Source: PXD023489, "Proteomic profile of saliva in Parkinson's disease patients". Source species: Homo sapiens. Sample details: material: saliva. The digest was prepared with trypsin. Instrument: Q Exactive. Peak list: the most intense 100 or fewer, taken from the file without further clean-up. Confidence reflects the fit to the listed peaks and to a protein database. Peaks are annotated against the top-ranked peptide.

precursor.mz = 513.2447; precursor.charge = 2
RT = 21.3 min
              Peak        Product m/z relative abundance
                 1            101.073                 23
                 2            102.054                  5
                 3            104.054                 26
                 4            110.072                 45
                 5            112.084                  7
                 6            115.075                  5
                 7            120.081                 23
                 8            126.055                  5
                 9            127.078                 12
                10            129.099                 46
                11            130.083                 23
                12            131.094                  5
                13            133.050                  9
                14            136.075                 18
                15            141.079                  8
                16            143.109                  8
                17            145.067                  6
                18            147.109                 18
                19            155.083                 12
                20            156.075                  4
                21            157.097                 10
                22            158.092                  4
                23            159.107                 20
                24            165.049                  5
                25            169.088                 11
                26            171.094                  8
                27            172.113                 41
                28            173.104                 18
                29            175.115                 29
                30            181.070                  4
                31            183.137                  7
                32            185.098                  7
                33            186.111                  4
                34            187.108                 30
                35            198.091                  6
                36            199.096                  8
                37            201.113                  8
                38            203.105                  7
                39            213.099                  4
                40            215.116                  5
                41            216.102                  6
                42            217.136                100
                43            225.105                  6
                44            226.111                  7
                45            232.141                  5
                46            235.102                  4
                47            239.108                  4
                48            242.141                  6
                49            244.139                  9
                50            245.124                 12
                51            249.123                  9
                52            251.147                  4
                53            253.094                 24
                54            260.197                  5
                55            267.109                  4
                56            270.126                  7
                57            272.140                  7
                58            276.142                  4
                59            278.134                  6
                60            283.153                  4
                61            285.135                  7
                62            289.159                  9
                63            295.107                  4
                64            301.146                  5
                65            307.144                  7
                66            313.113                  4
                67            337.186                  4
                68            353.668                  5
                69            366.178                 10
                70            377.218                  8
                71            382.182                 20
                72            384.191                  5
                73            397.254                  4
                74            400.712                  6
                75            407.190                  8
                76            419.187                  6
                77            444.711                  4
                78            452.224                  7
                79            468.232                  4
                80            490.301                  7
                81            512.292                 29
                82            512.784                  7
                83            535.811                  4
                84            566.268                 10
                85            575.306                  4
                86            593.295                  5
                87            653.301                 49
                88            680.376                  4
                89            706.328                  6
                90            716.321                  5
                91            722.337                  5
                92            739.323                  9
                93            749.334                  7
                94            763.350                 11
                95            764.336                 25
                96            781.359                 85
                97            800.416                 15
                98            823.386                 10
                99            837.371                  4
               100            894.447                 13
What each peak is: imm M at 104.054, imm Y at 136.075, y1-NH3 at 158.092, a2 at 217.136, y2 at 289.159, y6-H2O++ at 382.182, y3 at 452.224, y4 at 566.268, y5 at 653.301, y6-H2O at 763.350, y6-NH3 at 764.336, y6 at 781.359, y7 at 894.447
Plausible peptides: {"MIQSNYNR": "high, 99%"}
Modifications: none; Theoretical neutral mass: 1024.4760 Da; Explained intensity: 31%; Backbone bonds with an ion: 6 of 7; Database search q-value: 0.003; Protein match: Transcobalamin-1 (TCN1, P20061); Location: 43-50; Organism: Homo sapiens; Peptide ends: one end was not made by the enzyme; Residues whose order the peaks leave open: N7-R8